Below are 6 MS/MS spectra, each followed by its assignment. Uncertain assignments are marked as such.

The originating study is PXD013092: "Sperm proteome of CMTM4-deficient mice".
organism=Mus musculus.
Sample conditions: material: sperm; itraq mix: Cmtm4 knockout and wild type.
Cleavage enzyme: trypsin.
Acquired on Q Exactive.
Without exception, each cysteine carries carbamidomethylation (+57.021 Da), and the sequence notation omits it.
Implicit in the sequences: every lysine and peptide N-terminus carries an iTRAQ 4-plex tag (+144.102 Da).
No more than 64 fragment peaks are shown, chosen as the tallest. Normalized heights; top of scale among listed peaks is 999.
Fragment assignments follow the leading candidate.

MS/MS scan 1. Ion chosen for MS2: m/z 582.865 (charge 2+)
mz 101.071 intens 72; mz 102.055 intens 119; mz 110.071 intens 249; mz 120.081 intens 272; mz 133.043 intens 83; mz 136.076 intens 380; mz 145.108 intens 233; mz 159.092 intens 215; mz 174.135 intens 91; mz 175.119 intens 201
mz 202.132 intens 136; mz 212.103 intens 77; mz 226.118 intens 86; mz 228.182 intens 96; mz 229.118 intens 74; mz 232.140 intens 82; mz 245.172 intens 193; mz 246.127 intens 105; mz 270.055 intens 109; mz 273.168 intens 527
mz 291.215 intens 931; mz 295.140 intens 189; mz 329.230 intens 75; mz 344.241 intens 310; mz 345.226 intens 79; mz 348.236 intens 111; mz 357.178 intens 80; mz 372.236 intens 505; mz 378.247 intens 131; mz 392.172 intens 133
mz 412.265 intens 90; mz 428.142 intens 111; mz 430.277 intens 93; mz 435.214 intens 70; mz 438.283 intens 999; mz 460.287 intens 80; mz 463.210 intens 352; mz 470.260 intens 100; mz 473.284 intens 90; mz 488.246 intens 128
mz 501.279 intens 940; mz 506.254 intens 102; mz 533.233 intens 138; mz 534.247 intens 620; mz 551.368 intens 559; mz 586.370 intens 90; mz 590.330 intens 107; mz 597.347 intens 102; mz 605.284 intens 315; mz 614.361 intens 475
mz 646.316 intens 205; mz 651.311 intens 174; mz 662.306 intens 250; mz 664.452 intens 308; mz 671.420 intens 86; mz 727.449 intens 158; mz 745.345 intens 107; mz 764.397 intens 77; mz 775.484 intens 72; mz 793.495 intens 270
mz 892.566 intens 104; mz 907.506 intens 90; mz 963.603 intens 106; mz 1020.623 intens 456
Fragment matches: y1 (291.215), y2 (438.283), y3 (551.368), y4 (664.452), y5 (793.495), y6 (892.566), y7 (963.603), b1 (202.132), b2 (273.168), b3 (372.236), b4 (501.279), b5 (614.361), b6 (727.449), y5-18 (775.484), a1 (174.135), a2 (245.172), a3 (344.241), a4 (473.284), a5 (586.370), VE internal (229.118), Imm-E (102.055), Imm-F (120.081), intact tag (145.108)
Best match: GAVEIIFK
Confidence: 0.99
Chemical formula: C50[13C]6H93N11[15N]2O13 | Calculated monoisotopic mass: 1163.7158 Da | Species: Mus musculus

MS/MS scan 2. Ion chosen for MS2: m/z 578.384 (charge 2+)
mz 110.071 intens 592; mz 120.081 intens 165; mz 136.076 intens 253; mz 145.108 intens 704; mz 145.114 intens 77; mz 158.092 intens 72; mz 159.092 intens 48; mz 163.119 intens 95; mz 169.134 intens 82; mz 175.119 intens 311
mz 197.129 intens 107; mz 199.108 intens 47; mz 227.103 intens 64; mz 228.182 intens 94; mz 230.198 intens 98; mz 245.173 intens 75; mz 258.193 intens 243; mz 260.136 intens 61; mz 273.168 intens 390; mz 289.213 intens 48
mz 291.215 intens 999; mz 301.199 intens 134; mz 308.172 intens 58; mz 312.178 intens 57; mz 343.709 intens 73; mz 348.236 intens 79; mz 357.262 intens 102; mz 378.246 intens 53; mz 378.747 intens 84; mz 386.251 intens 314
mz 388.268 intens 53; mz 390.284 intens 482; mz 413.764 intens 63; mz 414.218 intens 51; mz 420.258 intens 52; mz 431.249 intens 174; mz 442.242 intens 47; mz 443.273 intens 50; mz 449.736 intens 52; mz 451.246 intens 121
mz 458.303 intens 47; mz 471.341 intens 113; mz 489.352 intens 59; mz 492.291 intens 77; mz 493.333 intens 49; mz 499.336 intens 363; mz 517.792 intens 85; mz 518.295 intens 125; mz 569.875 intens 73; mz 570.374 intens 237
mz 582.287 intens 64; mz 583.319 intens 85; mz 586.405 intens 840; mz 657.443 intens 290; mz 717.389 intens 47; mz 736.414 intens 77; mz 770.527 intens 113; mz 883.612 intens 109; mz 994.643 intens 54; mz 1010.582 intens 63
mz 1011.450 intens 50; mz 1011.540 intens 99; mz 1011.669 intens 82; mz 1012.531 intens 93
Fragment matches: y1 (291.215), y2 (390.284), y3 (489.352), y4 (586.405), y5 (657.443), y6 (770.527), y7 (883.612), b1 (273.168), b2 (386.251), b3 (499.336), b4 (570.374), a1 (245.173), a3 (471.341), p-17(2+) (569.875), PV-28 internal (169.134), PV internal (197.129), intact tag (145.108)
Best match: QILAPVVK
Confidence: 0.45
Other possibilities: QLLAPVVK - 0.45
These differ only by I and L, which have the same mass.

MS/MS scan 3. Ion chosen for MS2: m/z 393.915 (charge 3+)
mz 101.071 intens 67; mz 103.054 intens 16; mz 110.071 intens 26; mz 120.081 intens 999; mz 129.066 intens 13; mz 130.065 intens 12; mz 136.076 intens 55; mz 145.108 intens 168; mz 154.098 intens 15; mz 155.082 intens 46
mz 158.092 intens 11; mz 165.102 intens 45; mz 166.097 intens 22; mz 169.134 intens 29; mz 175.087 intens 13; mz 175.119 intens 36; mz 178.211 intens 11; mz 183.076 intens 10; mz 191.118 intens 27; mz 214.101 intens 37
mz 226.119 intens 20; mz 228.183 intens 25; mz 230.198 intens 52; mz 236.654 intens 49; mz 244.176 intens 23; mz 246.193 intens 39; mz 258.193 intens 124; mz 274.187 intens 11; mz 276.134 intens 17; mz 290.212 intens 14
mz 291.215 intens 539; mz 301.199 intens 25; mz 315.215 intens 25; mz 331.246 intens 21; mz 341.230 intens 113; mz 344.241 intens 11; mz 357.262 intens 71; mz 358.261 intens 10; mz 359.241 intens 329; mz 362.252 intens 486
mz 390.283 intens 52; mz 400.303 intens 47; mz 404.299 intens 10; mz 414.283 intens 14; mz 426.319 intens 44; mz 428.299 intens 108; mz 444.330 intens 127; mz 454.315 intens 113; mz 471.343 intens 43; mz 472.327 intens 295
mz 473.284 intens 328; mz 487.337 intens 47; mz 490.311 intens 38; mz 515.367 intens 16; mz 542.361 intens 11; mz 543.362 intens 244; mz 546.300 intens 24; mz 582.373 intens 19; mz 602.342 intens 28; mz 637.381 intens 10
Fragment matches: y1 (291.215), y2 (362.252), y3 (490.311), y4 (637.381), b1 (258.193), b2 (359.241), b3 (472.327), b4 (543.362), y1-17 (274.187), y2-18 (344.241), y3-17 (473.284), b2-18 (341.230), b3-18 (454.315), a1 (230.198), a2 (331.246), a3 (444.330), a4 (515.367), FQ internal (276.134), Imm-Q (101.071), Imm-F (120.081), intact tag (145.108)
Best match: LTIAFQAK
Confidence: 0.99
Chemical formula: C50[13C]6H94N12[15N]2O13 | Calculated monoisotopic mass: 1178.7267 Da | Species: Mus musculus

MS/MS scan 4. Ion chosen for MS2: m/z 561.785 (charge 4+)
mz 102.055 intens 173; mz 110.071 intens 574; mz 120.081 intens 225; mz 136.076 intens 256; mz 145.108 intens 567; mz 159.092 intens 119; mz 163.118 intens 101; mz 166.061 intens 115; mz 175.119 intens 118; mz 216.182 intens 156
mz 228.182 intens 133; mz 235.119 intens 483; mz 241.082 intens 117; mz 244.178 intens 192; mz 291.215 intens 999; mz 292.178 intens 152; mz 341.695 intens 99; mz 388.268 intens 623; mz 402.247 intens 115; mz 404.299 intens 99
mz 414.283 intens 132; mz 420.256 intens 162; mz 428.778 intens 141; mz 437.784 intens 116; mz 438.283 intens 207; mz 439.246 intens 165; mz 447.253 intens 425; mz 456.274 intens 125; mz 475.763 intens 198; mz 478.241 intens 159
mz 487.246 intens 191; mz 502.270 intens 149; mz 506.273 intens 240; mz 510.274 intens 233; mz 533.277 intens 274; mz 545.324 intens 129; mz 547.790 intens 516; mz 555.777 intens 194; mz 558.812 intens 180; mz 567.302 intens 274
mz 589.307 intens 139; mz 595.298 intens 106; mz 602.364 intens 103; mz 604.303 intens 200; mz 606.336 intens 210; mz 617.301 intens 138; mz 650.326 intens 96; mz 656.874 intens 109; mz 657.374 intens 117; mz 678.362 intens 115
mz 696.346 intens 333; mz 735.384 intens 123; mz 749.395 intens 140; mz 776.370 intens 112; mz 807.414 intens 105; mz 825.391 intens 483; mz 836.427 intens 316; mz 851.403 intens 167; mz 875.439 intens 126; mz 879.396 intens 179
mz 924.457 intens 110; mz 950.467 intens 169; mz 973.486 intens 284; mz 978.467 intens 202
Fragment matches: y1 (291.215), y2 (420.256), y3 (606.336), y4 (735.384), y5 (836.427), y6 (973.486), y6(2+) (487.246), y7(2+) (555.777), y8(2+) (604.303), b1 (292.178), b2 (439.246), b3 (567.302), b4 (696.346), b5 (825.391), b6 (924.457), y2-18 (402.247), y3-17 (589.307), y6-18(2+) (478.241), y8-18(2+) (595.298), PH internal (235.119), Imm-E (102.055), Imm-H (110.071), Imm-F (120.081), Imm-W (159.092), intact tag (145.108)
Best match: FFQEEVIPHHTEWEK
Confidence: 0.90
Chemical formula: C100[13C]6H150N24[15N]2O28 | Calculated monoisotopic mass: 2243.1255 Da | Species: Mus musculus

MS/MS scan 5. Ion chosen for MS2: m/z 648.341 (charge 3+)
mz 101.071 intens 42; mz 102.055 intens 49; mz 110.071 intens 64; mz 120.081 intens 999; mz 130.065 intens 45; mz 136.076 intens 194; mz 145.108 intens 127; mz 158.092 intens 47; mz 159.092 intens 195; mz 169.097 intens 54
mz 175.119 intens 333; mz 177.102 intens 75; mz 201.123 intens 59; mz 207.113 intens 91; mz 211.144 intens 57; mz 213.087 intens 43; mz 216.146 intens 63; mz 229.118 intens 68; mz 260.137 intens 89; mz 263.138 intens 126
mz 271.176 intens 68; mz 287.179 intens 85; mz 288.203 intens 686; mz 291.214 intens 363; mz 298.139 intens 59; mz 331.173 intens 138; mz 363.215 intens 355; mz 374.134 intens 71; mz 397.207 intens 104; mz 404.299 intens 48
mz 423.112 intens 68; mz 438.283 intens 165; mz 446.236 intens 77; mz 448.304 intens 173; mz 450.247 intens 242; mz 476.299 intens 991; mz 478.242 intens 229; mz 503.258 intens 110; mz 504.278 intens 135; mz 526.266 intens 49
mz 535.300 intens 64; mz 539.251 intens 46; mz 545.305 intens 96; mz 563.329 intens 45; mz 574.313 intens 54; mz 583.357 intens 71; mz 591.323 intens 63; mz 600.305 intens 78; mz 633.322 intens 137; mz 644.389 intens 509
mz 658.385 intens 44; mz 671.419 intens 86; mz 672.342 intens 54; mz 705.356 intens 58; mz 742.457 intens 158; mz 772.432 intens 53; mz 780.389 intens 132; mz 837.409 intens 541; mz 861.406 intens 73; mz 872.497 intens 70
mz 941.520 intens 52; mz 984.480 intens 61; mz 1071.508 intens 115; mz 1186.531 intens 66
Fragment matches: y1 (175.119), y2 (288.203), y4 (504.278), y5 (633.322), y6 (780.389), y7 (837.409), y8 (984.480), y9 (1071.508), y10 (1186.531), b1 (216.146), b2 (363.215), b3 (476.299), b5 (644.389), b7 (872.497), y1-17 (158.092), y2-17 (271.176), b8-18 (941.520), a3 (448.304), PA internal (169.097), ID-28 internal (201.123), IP internal (211.144), ID internal (229.118), PAID internal (397.207), Imm-E (102.055), Imm-F (120.081), intact tag (145.108)
Best match: AFIPAIDSFGFETDLR
Confidence: 0.99
Chemical formula: C88[13C]3H135N20[15N]O26 | Calculated monoisotopic mass: 1941.9958 Da | Species: Mus musculus

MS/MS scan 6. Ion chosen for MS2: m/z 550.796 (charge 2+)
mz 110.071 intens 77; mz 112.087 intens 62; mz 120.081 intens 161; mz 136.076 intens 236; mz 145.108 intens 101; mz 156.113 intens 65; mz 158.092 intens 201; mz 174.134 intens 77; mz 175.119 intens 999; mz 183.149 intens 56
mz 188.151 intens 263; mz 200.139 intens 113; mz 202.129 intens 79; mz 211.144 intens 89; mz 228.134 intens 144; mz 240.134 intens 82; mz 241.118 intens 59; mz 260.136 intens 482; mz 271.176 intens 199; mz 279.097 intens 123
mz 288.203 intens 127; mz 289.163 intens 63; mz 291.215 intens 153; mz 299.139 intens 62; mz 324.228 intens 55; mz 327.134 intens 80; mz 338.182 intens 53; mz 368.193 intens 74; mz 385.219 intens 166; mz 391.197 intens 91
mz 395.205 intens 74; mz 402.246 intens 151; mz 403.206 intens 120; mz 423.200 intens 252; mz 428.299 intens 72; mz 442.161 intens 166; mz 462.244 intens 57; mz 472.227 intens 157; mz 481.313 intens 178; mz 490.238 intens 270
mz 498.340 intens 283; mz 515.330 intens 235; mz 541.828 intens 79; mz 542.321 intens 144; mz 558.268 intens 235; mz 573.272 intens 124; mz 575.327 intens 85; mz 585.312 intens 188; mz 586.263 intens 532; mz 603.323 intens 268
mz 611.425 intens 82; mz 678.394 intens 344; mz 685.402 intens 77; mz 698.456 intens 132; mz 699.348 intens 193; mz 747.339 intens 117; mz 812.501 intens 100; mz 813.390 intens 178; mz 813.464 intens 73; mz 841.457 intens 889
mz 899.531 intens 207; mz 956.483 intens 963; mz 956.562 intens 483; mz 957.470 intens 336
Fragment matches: y1 (175.119), y2 (288.203), y3 (402.246), y4 (515.330), y5 (678.394), y6 (841.457), b1 (260.136), b2 (423.200), b3 (586.263), b4 (699.348), b5 (813.390), y1-17 (158.092), y2-17 (271.176), y3-17 (385.219), a2 (395.205), a3 (558.268), IN-28 internal (200.139), IN internal (228.134), YY-28 internal (299.139), YY internal (327.134), YIN internal (391.197), Imm-R-17 (112.087), Imm-Y (136.076), intact tag (145.108)
Best match: DYYINIR
Confidence: 0.99
Chemical formula: C48[13C]3H77N12[15N]O14 | Calculated monoisotopic mass: 1099.5784 Da | Species: Mus musculus